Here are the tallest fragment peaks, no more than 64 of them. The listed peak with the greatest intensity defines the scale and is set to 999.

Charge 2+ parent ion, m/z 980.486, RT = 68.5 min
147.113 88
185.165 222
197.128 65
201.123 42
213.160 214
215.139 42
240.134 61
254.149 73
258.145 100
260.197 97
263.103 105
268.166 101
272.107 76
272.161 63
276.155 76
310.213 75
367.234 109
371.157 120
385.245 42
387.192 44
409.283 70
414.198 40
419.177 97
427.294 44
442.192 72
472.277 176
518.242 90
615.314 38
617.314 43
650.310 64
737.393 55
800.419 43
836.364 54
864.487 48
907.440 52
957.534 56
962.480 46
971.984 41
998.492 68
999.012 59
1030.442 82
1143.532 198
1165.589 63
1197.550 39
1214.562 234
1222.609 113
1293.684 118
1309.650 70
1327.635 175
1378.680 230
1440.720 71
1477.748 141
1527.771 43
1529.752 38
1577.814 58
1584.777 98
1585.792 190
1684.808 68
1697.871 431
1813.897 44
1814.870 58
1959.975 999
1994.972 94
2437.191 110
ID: FDLGSLLALH[Carbamidomethyl]GEGSTEEK (favoured, 65%); or FDLGSLLALHGE[Carbamidomethyl]GSTEEK (outside chance, 10%)
Positional isomers that this scan does not fully resolve.
Peak assignments, taking the likeliest candidate: y1 at 147.113, y2-H2O at 258.145, b2 at 263.103, y2 at 276.155, int SLLA at 385.245, y3-H2O at 387.192, b6-H2O at 615.314, y6 at 650.310, y8 at 836.364, b17^2 at 907.440, precursor-NH3^2 at 971.984, y9 at 1030.442, y10 at 1143.532, y11-NH3 at 1197.550, y11 at 1214.562, y12-H2O at 1309.650, y12 at 1327.635, y13 at 1440.720, y14 at 1527.771, y15 at 1584.777, b16 at 1684.808, y16 at 1697.871, precursor at 1959.975

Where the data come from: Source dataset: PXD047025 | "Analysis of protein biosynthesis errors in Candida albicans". Species of origin: Candida albicans. The sample: strain: T0; genotype: wild type; material: cells; medium: YPD; time: exponential phase (OD 1.0-1.5). Proteins were proteolysed with trypsin. Instrument of acquisition: Q Exactive.